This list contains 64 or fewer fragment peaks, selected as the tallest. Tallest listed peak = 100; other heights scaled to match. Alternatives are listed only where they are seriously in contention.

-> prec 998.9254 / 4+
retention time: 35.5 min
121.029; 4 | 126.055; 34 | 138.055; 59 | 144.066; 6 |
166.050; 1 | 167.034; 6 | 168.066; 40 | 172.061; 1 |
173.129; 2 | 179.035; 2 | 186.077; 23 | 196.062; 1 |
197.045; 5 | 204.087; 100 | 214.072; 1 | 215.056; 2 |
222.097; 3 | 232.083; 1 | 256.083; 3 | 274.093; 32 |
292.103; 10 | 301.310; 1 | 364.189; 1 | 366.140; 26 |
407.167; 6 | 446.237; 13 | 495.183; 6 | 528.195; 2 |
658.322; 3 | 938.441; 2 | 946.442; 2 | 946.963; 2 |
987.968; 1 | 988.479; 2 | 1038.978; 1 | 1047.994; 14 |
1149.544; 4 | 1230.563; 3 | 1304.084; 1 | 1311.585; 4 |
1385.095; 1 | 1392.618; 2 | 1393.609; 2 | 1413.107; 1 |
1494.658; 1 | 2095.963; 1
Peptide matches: no peptide assigned

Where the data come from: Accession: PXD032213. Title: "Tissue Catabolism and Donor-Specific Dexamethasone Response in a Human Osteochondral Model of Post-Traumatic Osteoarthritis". The sample under study is from Homo sapiens. Conditions of this sample: material: articular cartilage; clinical group: normal (Collins grade 0-1); treatment: no treatment; time: 21 days culture; medium: low-glucose phenol red-free DMEM. Digestion of the proteins employed trypsin. Acquisition details: instrument Q Exactive HF-X, fragmentation HCD.